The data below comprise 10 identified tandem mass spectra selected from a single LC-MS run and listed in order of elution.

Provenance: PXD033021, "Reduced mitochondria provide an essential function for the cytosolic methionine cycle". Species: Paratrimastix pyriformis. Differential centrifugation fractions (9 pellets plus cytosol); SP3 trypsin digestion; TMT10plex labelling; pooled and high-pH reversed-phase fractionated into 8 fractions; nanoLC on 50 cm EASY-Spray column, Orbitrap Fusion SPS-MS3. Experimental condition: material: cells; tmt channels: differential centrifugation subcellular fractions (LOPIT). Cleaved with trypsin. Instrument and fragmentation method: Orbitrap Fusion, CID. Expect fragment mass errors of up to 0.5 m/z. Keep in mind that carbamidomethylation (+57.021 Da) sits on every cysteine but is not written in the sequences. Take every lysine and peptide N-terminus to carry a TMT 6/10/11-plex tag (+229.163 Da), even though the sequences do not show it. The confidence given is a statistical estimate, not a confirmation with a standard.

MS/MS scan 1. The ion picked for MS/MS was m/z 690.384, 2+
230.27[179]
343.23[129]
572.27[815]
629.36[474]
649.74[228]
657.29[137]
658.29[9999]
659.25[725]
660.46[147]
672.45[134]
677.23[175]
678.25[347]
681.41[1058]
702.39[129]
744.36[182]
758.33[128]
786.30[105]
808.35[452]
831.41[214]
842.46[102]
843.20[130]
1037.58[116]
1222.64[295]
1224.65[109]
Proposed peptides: {"LNDDVM[+15.9949]AK": "90%"}
Monoisotopic mass: 1378.7532 Da
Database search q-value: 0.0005
Neutral mass: 1378.753 Da
Order taken from the database: N2-D3, D4-K8
Annotated peaks: [(343.23, "b(1)"), (572.27, "b(3)"), (681.41, "parent-H2O++"), (808.35, "y(5)")]

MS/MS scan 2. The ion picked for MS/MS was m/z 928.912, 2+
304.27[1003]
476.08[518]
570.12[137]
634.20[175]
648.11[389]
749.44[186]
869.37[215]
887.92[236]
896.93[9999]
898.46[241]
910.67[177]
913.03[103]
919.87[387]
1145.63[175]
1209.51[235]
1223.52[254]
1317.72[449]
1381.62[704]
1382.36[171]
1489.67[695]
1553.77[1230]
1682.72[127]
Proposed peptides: {"AGM[+15.9949]EGLEFEGDGDER": "90%"}
Monoisotopic mass: 1855.8097 Da
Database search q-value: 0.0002
Neutral mass: 1855.809 Da
Order taken from the database: A1-E4, G5-E9, G10-D11, G12-D13
Annotated peaks: [(304.27, "y(2)"), (476.08, "y(4)"), (648.11, "y(6)"), (919.87, "parent-H2O++"), (1209.51, "b(9)"), (1223.52, "y(11)"), (1381.62, "b(11)"), (1553.77, "b(13)"), (1682.72, "b(14)")]

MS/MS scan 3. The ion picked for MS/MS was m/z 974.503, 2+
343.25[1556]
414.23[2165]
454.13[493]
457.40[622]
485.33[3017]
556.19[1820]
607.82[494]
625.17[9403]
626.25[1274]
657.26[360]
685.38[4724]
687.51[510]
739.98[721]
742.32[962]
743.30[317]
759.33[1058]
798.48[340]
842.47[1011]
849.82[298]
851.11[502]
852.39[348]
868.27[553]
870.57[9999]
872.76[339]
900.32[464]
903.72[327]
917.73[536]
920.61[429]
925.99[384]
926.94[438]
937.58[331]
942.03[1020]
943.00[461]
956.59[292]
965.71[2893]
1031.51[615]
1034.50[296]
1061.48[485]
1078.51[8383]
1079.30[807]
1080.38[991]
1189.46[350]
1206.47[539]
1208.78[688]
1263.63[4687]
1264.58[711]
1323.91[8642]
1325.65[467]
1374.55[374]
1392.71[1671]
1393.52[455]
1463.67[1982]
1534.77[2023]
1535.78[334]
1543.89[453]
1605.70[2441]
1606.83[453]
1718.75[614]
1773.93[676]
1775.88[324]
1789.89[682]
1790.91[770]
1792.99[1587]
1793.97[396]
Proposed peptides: {"LAAAEGQPLQDGYTER": "99%"}
Monoisotopic mass: 1946.9901 Da
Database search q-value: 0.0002
Neutral mass: 1946.991 Da
Order taken from the database: P8-L9, G12-Y13, T14-E15
Annotated peaks: [(343.25, "b(1)"), (414.23, "b(2)"), (457.40, "a(3)"), (485.33, "b(3)"), (556.19, "b(4)"), (625.17, "y(5)"), (626.25, "y(5) M+1"), (657.26, "a(5)"), (685.38, "b(5)"), (742.32, "b(6)"), (743.30, "b(6) M+1"), (759.33, "y(14)-H2O++ or y(14)-NH3++"), (842.47, "a(7)"), (852.39, "b(7)-H2O"), (868.27, "y(7)"), (870.57, "b(7)"), (965.71, "parent-H2O++"), (1061.48, "y(9)-NH3"), (1078.51, "y(9)"), (1080.38, "b(9)"), (1189.46, "y(10)-NH3"), (1206.47, "y(10)"), (1208.78, "b(10)"), (1263.63, "y(11)"), (1264.58, "y(11) M+1"), (1323.91, "b(11)"), (1374.55, "y(12)-H2O"), (1392.71, "y(12)"), (1393.52, "y(12) M+1"), (1463.67, "y(13)"), (1534.77, "y(14)"), (1535.78, "y(14) M+1"), (1543.89, "b(13)"), (1605.70, "y(15)"), (1606.83, "y(15) M+1"), (1773.93, "b(15)")]

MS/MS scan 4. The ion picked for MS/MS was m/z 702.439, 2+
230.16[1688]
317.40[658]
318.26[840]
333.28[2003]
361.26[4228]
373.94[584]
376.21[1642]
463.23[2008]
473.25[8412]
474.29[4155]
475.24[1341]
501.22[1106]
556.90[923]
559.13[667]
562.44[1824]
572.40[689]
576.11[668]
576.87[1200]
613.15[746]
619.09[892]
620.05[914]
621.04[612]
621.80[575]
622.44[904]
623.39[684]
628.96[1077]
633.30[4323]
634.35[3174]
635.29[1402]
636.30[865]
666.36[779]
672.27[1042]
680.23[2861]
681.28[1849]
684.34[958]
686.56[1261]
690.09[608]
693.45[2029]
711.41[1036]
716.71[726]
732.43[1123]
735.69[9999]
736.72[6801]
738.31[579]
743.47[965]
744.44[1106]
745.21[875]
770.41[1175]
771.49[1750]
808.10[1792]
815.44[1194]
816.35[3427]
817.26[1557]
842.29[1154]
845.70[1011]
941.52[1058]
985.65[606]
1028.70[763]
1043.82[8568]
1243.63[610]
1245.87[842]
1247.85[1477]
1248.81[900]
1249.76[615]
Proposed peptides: {"MPTLVAVSK": "99%"}
Monoisotopic mass: 1402.8624 Da
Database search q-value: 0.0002
Neutral mass: 1402.863 Da
Order taken from the database: P2-T3
Annotated peaks: [(317.40, "y(4)++"), (333.28, "a(1)"), (361.26, "b(1)"), (376.21, "y(1)"), (463.23, "y(2)"), (559.13, "b(3)"), (562.44, "y(3)"), (633.30, "y(4)"), (672.27, "b(4)"), (693.45, "parent-H2O++"), (732.43, "y(5)"), (771.49, "b(5)"), (845.70, "y(6)"), (941.52, "b(7)"), (1028.70, "b(8)"), (1043.82, "y(8)")]

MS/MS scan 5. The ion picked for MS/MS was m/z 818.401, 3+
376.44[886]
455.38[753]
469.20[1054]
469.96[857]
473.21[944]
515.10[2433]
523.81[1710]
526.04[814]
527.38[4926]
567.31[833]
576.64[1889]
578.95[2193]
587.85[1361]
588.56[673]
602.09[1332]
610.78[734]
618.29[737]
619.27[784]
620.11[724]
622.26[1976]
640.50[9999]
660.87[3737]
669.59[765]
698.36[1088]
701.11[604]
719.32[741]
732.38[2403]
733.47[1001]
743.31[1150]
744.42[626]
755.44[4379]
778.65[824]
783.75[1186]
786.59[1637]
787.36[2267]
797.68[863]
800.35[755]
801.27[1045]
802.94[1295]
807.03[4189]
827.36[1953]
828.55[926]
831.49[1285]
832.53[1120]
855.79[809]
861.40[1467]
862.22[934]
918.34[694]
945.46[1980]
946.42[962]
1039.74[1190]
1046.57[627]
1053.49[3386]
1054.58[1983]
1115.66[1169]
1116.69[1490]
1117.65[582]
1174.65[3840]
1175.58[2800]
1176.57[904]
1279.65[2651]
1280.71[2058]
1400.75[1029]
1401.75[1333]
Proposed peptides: {"MFGGPPETQPEPEPSPEELR": "90%"}
Monoisotopic mass: 2452.1783 Da
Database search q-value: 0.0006
Neutral mass: 2452.181 Da
Order taken from the database: M1-G4, P6-E7, P10-E11, P12-E13, P14-R20
Annotated peaks: [(527.38, "y(9)++"), (622.26, "b(4)"), (640.50, "y(11)++"), (701.11, "b(11)++"), (719.32, "b(5)"), (827.36, "y(7)"), (828.55, "y(7) M+1"), (945.46, "b(7)"), (946.42, "b(7) M+1"), (1046.57, "b(8)"), (1053.49, "y(9)"), (1054.58, "y(9) M+1"), (1174.65, "b(9)"), (1175.58, "b(9) M+1"), (1279.65, "y(11)"), (1280.71, "y(11) M+1"), (1400.75, "b(11)")]

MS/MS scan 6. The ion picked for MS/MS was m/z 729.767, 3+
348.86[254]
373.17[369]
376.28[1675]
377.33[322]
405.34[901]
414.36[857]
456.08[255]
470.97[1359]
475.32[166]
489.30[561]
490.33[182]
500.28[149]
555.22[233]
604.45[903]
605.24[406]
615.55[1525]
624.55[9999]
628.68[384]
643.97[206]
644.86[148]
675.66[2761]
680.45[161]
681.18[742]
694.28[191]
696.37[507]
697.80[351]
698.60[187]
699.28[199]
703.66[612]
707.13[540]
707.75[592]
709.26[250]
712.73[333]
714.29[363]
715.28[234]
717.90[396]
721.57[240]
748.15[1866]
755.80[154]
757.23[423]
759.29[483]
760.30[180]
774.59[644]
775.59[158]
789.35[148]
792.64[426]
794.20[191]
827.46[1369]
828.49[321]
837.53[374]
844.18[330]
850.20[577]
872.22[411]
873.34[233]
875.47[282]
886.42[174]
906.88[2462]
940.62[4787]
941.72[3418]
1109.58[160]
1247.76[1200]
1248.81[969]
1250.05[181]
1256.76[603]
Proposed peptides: {"LAAAGTIIPM[+15.9949]QTVADLK": "99%"}
Monoisotopic mass: 2186.2750 Da
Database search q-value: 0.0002
Neutral mass: 2186.279 Da
Order taken from the database: L1-A2, A3-I7, P9-Q11
Annotated peaks: [(376.28, "y(1)"), (377.33, "y(1) M+1"), (414.36, "b(2)"), (470.97, "b(8)++"), (489.30, "y(2)"), (490.33, "y(2) M+1"), (604.45, "y(3)"), (615.55, "y(9)-H2O++"), (624.55, "y(9)++"), (675.66, "y(4)"), (681.18, "y(10)++"), (748.15, "b(13)-H2O++"), (757.23, "b(13)++"), (774.59, "y(5)"), (775.59, "y(5) M+1"), (792.64, "b(14)++"), (827.46, "b(7)"), (828.49, "b(7) M+1"), (850.20, "b(15)++"), (875.47, "y(6)"), (906.88, "b(16)++"), (940.62, "b(8)"), (941.72, "b(8) M+1"), (1247.76, "y(9)"), (1248.81, "y(9) M+1")]

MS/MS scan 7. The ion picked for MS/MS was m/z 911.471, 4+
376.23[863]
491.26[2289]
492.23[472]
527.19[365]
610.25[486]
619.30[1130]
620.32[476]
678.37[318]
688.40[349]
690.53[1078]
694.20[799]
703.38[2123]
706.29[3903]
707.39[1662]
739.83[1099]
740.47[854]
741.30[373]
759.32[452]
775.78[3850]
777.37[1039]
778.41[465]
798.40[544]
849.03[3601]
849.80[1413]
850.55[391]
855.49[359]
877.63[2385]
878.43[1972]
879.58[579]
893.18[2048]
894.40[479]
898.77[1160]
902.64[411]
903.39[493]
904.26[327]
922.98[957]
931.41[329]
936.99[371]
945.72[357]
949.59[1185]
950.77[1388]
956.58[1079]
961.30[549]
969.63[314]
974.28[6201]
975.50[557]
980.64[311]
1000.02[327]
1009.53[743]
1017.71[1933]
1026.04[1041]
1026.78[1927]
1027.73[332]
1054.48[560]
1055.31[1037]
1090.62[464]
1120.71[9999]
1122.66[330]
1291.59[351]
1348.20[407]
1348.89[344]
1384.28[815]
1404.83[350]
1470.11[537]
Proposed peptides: {"LAEHQGWVNDVAFGPSIGMPGSTLATASQDK": "99%"}
Monoisotopic mass: 3641.8554 Da
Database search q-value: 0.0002
Neutral mass: 3641.855 Da
Order taken from the database: L1-D10, P15-S16, P20-L24
Annotated peaks: [(376.23, "y(1)"), (491.26, "y(2)"), (492.23, "y(2) M+1"), (619.30, "y(3)"), (620.32, "y(3) M+1"), (688.40, "y(4)-H2O"), (690.53, "b(10)++"), (706.29, "y(4)"), (707.39, "y(4) M+1"), (739.83, "b(11)++"), (775.78, "b(12)++"), (777.37, "y(5)"), (778.41, "y(5) M+1"), (849.03, "b(13)++"), (877.63, "b(14)++"), (878.43, "y(6)"), (879.58, "y(6) M+1"), (931.41, "y(7)-H2O"), (945.72, "y(17)++"), (949.59, "y(7)"), (969.63, "b(16)++"), (974.28, "y(18)++"), (1026.04, "b(17)++"), (1054.48, "b(18)++"), (1404.83, "y(12)")]

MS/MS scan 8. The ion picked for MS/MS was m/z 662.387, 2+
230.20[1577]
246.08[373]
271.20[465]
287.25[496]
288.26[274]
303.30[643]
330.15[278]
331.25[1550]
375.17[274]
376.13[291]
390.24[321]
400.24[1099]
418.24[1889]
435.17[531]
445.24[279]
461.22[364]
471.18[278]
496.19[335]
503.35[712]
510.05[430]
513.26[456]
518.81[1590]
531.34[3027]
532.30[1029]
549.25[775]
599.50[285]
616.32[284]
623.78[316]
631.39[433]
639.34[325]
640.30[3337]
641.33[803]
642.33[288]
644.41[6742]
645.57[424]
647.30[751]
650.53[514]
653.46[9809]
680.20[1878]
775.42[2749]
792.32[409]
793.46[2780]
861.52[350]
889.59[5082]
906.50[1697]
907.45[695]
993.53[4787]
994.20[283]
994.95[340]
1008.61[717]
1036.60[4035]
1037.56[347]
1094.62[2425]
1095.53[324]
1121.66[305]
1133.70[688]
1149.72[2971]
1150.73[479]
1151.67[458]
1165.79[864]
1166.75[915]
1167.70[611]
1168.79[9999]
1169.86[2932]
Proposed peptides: {"TSLIMNFLR": "99%"}
Monoisotopic mass: 1322.7583 Da
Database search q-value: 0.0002
Neutral mass: 1322.759 Da
Order taken from the database: none
Annotated peaks: [(271.20, "y(2)-NH3"), (303.30, "a(1)"), (331.25, "b(1)"), (390.24, "a(2)"), (400.24, "b(2)-H2O"), (418.24, "b(2)"), (435.17, "y(3)"), (503.35, "a(3)"), (513.26, "b(3)-H2O"), (531.34, "b(3)"), (549.25, "y(4)"), (644.41, "b(4)"), (645.57, "b(4) M+1"), (653.46, "parent-H2O++"), (680.20, "y(5)"), (775.42, "b(5)"), (793.46, "y(6)"), (861.52, "a(6)"), (889.59, "b(6)"), (906.50, "y(7)"), (907.45, "y(7) M+1"), (993.53, "y(8)"), (1008.61, "a(7)"), (1036.60, "b(7)"), (1037.56, "b(7) M+1"), (1121.66, "a(8)"), (1149.72, "b(8)"), (1150.73, "b(8) M+1")]

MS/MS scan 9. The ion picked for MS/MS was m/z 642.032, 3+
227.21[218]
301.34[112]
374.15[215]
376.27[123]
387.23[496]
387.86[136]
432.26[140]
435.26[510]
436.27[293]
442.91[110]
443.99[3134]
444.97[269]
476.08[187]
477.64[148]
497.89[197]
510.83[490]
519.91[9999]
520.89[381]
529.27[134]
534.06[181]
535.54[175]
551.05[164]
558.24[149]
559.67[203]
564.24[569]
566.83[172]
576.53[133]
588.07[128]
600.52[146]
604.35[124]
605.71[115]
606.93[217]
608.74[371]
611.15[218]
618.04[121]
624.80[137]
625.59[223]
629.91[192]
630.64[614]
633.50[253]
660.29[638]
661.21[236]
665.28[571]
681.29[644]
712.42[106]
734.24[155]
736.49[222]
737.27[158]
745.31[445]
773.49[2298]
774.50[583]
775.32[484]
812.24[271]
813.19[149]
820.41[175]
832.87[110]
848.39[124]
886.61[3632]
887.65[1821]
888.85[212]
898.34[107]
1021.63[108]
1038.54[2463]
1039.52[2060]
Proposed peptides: {"FVALLIPEFTEPYR": "99%"}
Monoisotopic mass: 1923.0709 Da
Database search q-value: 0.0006
Neutral mass: 1923.074 Da
Order taken from the database: F1-L4, P7-E8, P12-R14
Annotated peaks: [(435.26, "y(3)"), (443.99, "b(6)++"), (510.83, "y(8)-H2O++"), (519.91, "y(8)++"), (564.24, "y(4)"), (660.29, "b(4)"), (661.21, "b(4) M+1"), (665.28, "y(5)"), (736.49, "b(11)-H2O++"), (745.31, "b(11)++"), (773.49, "b(5)"), (812.24, "y(6)"), (813.19, "y(6) M+1"), (886.61, "b(6)"), (887.65, "b(6) M+1"), (1038.54, "y(8)"), (1039.52, "y(8) M+1")]

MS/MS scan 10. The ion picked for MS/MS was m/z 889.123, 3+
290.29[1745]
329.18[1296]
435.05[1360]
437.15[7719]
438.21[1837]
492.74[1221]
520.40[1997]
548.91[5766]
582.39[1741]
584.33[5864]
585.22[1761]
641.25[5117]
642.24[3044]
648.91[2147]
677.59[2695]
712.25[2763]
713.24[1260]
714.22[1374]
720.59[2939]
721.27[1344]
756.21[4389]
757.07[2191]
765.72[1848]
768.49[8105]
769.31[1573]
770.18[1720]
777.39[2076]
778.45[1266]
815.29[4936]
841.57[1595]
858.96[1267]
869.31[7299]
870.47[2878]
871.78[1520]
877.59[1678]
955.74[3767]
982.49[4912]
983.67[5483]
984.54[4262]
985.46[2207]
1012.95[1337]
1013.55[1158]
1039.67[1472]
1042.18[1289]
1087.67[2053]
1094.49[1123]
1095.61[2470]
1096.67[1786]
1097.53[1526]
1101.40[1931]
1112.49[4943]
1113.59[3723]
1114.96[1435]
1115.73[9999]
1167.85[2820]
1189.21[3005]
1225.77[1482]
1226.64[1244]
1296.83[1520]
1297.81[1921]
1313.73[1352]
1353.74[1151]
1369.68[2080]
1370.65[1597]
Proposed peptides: {"VGPVMGVLGGAEGSIQDLDGFFDR": "99%"}
Monoisotopic mass: 2664.3420 Da
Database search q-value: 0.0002
Neutral mass: 2664.347 Da
Order taken from the database: G2-V4, M5-L8, A11-E12, D23-R24
Annotated peaks: [(290.29, "y(2)"), (329.18, "b(1)"), (437.15, "y(3)"), (438.21, "y(3) M+1"), (492.74, "y(8)++"), (548.91, "b(10)++"), (582.39, "b(4)"), (584.33, "y(4)"), (585.22, "y(4) M+1"), (641.25, "y(5)"), (648.91, "b(12)++"), (677.59, "b(13)++"), (721.27, "b(14)++"), (756.21, "y(6)"), (757.07, "y(6) M+1"), (768.49, "b(15)-H2O++"), (777.39, "b(15)++"), (841.57, "b(16)++"), (869.31, "y(7)"), (870.47, "y(7) M+1"), (955.74, "b(18)++"), (982.49, "b(8)"), (1012.95, "b(19)++"), (1039.67, "b(9)"), (1094.49, "y(9)-H2O"), (1112.49, "y(9)"), (1113.59, "y(9) M+1"), (1114.96, "b(21)++"), (1225.77, "y(10)"), (1226.64, "y(10) M+1"), (1296.83, "b(12)"), (1353.74, "b(13)"), (1369.68, "y(12)"), (1370.65, "y(12) M+1")]